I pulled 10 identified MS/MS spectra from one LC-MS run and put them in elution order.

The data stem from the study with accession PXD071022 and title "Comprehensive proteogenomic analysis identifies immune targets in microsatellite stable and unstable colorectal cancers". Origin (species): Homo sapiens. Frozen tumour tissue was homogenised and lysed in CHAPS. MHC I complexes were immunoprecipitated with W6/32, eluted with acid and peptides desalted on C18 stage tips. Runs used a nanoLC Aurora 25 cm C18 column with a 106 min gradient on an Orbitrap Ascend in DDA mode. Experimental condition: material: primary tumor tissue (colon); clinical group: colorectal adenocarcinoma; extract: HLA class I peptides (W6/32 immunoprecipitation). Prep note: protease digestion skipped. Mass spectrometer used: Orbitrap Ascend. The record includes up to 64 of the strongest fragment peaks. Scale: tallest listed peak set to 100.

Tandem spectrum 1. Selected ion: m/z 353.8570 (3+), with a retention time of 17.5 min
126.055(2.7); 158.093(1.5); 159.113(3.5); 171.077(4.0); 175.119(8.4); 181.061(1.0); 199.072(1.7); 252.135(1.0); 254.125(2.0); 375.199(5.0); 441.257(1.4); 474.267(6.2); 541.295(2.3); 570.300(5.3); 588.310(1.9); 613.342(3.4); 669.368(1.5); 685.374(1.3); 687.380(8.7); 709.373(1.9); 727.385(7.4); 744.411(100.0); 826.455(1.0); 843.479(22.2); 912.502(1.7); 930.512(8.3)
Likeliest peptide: ESVGGRVAER
How sure: 99%
Fragment assignments: 744.41 y7, 843.48 y8, 175.12 y1, 930.51 y9, 727.39 y7-NH3, 474.27 y4, 375.20 y3, 613.34 y5-NH3, 912.50 y9-H2O, 199.07 b2-H2O, 158.09 y1-NH3, 826.46 y8-NH3

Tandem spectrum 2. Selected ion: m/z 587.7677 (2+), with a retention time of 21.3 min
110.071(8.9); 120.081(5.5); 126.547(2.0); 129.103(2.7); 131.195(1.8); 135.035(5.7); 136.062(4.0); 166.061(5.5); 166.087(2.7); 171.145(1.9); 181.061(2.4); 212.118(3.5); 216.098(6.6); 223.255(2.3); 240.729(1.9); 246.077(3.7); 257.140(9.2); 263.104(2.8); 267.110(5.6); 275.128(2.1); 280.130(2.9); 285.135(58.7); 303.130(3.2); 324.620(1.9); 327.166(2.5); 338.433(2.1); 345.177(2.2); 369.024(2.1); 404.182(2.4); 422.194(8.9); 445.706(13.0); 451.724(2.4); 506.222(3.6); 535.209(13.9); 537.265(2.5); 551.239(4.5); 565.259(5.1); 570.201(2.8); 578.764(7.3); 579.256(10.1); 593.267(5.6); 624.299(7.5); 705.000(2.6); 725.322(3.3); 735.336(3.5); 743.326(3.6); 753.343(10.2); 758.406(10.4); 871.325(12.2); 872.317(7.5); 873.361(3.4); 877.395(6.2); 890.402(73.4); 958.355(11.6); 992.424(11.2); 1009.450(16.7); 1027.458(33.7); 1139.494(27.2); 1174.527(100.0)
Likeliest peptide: FHHESKENF
How sure: 99%
Fragment assignments: 1174.53 precursor, 890.40 y7, 285.14 b2, 1027.46 y8, 1009.45 b8, 445.71 y7 2+, 992.42 b8-NH3, 753.34 y6, 579.26 precursor-NH3 2+, 257.14 a2, 110.07 imm(H), 422.19 b3, 624.30 y5, 578.76 precursor-H2O 2+, 877.40 b7-H2O, 267.11 internal HE, 120.08 imm(F), 551.24 b4, 735.34 y6-H2O, 280.13 y2, 263.10 y2-NH3, 166.09 y1, 327.17 internal ESK-H2O, 537.27 y4, 404.18 b3-H2O, 345.18 internal ESK, 275.13 internal HH

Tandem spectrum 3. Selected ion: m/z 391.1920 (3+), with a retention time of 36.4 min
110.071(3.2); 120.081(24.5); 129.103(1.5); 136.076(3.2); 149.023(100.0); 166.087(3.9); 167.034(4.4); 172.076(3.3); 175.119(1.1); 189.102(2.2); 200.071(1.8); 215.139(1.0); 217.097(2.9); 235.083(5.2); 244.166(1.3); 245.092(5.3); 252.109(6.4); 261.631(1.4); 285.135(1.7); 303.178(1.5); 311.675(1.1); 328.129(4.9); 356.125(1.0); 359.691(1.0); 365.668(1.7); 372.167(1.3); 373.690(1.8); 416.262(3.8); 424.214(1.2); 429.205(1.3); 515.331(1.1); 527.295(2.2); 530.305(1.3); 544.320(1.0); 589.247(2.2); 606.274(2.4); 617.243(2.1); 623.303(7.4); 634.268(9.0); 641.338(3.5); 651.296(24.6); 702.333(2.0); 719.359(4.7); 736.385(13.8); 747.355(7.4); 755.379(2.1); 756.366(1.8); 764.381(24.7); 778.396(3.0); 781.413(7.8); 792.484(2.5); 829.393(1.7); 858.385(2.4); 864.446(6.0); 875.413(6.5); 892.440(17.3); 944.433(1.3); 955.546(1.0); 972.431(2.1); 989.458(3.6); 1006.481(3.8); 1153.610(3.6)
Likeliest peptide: NHNRELQNF
How sure: 99%
Fragment assignments: 764.38 b6, 651.30 b5, 120.08 imm(F), 892.44 b7, 736.39 a6, 634.27 b5-NH3, 623.30 a5, 747.36 b6-NH3, 875.41 b7-NH3, 252.11 b2, 864.45 a7, 235.08 b2-NH3, 166.09 y1, 1006.48 b8, 989.46 b8-NH3, 110.07 imm(H), 527.30 internal RELQ, 373.69 b6-H2O 2+, 261.63 b4 2+

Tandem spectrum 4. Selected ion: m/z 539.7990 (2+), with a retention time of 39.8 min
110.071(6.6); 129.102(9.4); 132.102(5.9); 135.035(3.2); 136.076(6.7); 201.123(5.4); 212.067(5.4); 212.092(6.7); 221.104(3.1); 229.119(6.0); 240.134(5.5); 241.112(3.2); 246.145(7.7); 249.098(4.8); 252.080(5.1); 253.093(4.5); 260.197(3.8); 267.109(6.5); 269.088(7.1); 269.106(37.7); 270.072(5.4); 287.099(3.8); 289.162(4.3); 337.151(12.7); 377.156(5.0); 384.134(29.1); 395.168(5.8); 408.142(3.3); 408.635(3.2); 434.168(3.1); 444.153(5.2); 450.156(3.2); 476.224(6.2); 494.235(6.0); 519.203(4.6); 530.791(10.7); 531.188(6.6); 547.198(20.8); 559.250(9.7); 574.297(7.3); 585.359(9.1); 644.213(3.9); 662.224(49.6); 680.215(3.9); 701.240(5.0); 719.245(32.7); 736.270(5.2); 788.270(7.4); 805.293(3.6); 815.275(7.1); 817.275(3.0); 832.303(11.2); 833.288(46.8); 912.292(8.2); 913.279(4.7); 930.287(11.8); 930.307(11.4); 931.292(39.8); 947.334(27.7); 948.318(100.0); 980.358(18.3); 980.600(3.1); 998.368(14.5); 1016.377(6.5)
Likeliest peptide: EHQVPVEKL
How sure: 90%
Fragment assignments: 530.79 precursor-H2O 2+, 585.36 y5, 110.07 imm(H), 267.11 b2, 476.22 b4-H2O, 494.24 b4, 132.10 y1, 395.17 b3, 377.16 b3-H2O, 249.10 b2-H2O, 260.20 y2
Probably co-isolated: MHDYDGNNL/2 at m/z 539.72, with 246.15 y2, 269.11 b2, 384.13 b3, 547.20 b4, 662.22 b5, 719.25 b6, 833.29 b7, 947.33 b8

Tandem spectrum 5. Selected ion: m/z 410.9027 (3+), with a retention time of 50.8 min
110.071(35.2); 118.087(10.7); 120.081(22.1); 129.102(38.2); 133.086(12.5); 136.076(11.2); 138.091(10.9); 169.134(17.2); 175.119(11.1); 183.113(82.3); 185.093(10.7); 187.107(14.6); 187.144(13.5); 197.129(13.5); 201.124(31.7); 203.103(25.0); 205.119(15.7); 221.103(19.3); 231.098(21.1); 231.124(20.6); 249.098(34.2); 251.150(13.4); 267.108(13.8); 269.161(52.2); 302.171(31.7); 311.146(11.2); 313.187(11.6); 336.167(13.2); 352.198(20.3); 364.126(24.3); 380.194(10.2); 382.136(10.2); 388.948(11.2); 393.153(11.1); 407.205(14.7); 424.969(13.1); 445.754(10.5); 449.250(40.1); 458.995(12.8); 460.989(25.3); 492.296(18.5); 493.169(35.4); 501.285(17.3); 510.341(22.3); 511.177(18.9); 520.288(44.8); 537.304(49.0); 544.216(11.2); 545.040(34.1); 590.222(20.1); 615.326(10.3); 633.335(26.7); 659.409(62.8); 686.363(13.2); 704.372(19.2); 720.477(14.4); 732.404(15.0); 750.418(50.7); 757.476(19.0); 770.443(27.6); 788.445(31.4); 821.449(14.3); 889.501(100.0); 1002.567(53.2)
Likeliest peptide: EVITEAEKIAK
How sure: 90%
Fragment assignments: 889.50 y8, 659.41 y6, 1002.57 y9, 129.10 y1-H2O, 201.12 a2, 788.45 y7, 770.44 y7-H2O

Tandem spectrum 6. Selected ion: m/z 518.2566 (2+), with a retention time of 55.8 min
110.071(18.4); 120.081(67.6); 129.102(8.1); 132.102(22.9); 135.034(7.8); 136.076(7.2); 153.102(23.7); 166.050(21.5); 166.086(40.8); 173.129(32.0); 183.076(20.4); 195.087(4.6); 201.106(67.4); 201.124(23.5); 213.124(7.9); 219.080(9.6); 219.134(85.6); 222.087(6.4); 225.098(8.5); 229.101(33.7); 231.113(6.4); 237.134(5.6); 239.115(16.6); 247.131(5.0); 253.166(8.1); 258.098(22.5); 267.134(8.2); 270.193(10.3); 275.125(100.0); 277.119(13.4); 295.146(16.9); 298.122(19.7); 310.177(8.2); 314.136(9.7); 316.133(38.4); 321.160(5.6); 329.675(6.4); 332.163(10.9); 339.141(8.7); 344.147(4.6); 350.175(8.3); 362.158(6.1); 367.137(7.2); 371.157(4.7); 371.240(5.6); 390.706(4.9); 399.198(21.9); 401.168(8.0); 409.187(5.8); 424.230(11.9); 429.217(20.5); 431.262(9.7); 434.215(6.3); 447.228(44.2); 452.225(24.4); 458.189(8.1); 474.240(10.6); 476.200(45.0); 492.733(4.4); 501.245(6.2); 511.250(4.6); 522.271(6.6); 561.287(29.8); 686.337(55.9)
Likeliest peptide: HHSNIPMSL
How sure: 99%
Fragment assignments: 275.13 b2, 219.13 y2, 201.11 internal PM-CO, 686.34 b6, 476.20 b4, 447.23 y4, 316.13 internal PMS, 229.10 internal PM, 452.23 internal HSNI, 201.12 y2-H2O, 132.10 y1, 429.22 y4-H2O, 298.12 internal PMS-H2O, 110.07 imm(H), 295.15 b5 2+, 332.16 y3-H2O, 219.08 internal MS, 339.14 internal HSN, 225.10 internal HS, 350.18 y3, 458.19 b4-H2O, 362.16 b3, 247.13 a2, 344.15 b3-H2O

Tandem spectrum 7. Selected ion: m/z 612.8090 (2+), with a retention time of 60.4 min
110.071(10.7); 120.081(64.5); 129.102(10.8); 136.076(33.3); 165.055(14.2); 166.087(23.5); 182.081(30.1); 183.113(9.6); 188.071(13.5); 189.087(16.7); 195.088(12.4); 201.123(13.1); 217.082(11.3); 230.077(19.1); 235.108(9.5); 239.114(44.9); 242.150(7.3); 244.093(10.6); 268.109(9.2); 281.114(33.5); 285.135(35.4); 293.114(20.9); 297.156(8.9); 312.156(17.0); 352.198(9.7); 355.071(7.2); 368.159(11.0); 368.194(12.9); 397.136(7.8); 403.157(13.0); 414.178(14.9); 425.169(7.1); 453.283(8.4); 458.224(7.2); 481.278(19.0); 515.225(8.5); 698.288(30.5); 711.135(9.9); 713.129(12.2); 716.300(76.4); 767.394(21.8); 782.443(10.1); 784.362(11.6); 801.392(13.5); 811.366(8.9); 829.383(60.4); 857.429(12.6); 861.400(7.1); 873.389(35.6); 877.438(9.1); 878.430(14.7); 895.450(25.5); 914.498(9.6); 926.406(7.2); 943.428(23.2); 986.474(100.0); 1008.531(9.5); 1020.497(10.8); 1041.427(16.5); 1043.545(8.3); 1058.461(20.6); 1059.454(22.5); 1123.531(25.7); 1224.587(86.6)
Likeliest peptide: DTIQKTINEY
How sure: 99%
Fragment assignments: 136.08 imm(Y), 182.08 y1, 895.45 y7, 767.39 y6, 293.11 y2-H2O, 312.16 b3-H2O, 189.09 a2, 878.43 y7-NH3, 217.08 b2, 782.44 b7-H2O, 914.50 b8, 1008.53 y8, 877.44 y7-H2O, 1043.55 b9, 458.22 b4, 425.17 y3
Probably co-isolated: FHETSNINDF/2 at m/z 612.27, with 166.09 y1, 281.11 y2, 285.14 b2, 414.18 b3, 515.23 b4, 716.30 b6, 829.38 b7, 943.43 b8, 1058.46 b9

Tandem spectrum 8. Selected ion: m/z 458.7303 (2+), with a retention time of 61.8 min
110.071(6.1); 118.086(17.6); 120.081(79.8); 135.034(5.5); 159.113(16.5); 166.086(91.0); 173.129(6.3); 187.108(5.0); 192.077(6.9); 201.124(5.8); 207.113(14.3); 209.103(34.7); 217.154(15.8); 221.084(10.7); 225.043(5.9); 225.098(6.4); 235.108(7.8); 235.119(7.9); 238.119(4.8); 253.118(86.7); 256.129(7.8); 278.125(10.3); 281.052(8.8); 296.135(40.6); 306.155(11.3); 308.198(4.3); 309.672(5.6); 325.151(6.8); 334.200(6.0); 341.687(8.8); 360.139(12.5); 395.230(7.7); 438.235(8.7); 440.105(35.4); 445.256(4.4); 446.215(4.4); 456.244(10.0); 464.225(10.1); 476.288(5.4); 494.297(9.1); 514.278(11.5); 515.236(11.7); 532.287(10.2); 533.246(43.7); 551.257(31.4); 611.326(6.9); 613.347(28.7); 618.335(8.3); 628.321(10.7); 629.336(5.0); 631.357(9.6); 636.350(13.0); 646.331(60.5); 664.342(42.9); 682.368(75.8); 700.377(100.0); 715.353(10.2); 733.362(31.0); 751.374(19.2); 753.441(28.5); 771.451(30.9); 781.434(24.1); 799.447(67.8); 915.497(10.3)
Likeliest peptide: AHSPASLSF
How sure: 99%
Fragment assignments: 166.09 y1, 253.12 y2, 120.08 imm(F), 646.33 b7-H2O, 533.25 b6-H2O, 664.34 b7, 296.14 b3, 209.10 b2, 551.26 b6, 733.36 b8-H2O, 751.37 b8, 636.35 a7, 278.13 b3-H2O, 464.23 b5, 456.24 internal PASLS, 235.11 y2-H2O, 256.13 internal SPA, 225.10 internal HS, 173.13 internal SL-CO, 110.07 imm(H), 201.12 internal SL, 238.12 internal SPA-H2O, 446.22 b5-H2O
Probably co-isolated: APHPPLSVV/2 at m/z 458.77, with 118.09 y1, 217.15 y2, 306.16 b3, 613.35 b6, 700.38 b7, 799.45 b8

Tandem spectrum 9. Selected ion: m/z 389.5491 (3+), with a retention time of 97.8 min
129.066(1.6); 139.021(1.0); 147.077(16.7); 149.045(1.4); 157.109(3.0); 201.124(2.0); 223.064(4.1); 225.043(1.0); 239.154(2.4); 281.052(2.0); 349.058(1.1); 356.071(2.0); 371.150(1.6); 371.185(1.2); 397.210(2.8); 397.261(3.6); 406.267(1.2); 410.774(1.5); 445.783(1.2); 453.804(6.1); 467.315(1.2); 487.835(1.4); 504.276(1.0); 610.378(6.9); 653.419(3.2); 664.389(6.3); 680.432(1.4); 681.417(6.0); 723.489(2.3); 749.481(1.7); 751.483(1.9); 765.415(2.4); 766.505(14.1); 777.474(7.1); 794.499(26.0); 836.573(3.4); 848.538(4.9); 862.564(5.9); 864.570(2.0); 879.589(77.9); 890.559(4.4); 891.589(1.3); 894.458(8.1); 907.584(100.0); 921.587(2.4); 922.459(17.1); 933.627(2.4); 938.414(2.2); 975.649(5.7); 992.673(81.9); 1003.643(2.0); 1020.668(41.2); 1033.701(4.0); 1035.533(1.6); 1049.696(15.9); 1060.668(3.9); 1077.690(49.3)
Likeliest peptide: RRGEFFELI
How sure: 90%
Fragment assignments: 922.46 b7, 894.46 a7, 157.11 b2 2+, 397.21 b6 2+, 1035.53 b8

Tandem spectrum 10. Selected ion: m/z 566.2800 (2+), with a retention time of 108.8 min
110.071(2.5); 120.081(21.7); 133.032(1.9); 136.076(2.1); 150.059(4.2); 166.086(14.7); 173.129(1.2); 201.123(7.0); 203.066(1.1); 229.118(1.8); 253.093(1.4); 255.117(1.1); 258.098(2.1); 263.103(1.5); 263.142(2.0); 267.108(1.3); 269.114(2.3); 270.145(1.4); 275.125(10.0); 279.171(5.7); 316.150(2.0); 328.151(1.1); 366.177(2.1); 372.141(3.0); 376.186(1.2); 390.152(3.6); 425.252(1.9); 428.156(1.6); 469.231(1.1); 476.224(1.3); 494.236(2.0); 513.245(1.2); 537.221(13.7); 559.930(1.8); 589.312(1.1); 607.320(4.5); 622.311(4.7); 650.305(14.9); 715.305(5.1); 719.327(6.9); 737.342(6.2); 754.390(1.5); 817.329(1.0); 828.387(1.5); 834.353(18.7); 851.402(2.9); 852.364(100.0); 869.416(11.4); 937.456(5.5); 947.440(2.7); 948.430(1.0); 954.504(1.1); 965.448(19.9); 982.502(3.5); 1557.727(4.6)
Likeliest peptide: EHVQLFDLM
How sure: 99%
Fragment assignments: 120.08 imm(F), 869.42 b7, 607.32 b5, 150.06 y1, 982.50 b8, 851.40 b7-H2O, 110.07 imm(H), 366.18 b3, 263.14 y2, 494.24 b4, 754.39 b6, 476.22 b4-H2O, 267.11 b2, 954.50 a8, 589.31 b5-H2O
Probably co-isolated: HHDFLSDLF/2 at m/z 565.77, with 166.09 y1, 275.13 b2, 279.17 y2, 390.15 b3, 537.22 b4, 650.31 b5, 737.34 b6, 852.36 b7, 965.45 b8